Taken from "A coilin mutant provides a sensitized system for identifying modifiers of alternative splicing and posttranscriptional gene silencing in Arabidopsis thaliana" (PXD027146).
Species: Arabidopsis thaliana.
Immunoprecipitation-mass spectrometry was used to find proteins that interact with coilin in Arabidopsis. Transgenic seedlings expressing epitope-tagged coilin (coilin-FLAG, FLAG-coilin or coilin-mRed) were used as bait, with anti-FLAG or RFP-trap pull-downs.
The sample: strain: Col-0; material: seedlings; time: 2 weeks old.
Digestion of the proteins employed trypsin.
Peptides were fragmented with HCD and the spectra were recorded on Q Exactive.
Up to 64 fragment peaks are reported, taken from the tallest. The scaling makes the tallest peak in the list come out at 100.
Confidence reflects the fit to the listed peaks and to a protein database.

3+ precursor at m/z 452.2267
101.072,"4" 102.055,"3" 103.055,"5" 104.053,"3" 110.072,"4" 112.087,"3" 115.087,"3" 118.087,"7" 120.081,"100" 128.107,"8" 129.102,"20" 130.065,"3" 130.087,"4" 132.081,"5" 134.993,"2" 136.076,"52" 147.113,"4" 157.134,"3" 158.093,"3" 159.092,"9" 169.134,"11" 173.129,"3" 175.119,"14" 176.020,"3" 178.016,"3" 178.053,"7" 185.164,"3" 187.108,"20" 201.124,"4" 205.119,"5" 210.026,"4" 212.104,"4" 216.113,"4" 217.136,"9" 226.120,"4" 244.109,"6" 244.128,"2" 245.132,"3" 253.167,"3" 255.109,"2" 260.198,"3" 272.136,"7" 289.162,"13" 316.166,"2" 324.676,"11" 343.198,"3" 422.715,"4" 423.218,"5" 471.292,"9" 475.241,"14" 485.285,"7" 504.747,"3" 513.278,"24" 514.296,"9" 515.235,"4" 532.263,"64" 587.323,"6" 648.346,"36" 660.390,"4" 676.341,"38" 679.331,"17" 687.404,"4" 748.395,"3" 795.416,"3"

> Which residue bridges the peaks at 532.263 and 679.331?
With a residue mass of 147.068, phenylalanine (F) matches the gap of 147.068.

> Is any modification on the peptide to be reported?
No, nothing to report.

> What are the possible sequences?
LRDAGYFGWNR
Confidence: 0.99

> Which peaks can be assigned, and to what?
175.119 → y1+
289.162 → y2+
475.241 → y3+
532.263 → y4+
679.331 → y5+
513.278 → b5+
676.341 → b6+
158.093 → y1-NH3+
272.136 → y2-NH3+
515.235 → y4-NH3+
253.167 → b2-NH3+
485.285 → a5+
648.346 → a6+
216.113 → int GW-CO
244.109 → int GW
112.087 → R-NH3 immonium
120.081 → F immonium
136.076 → Y immonium
159.092 → W immonium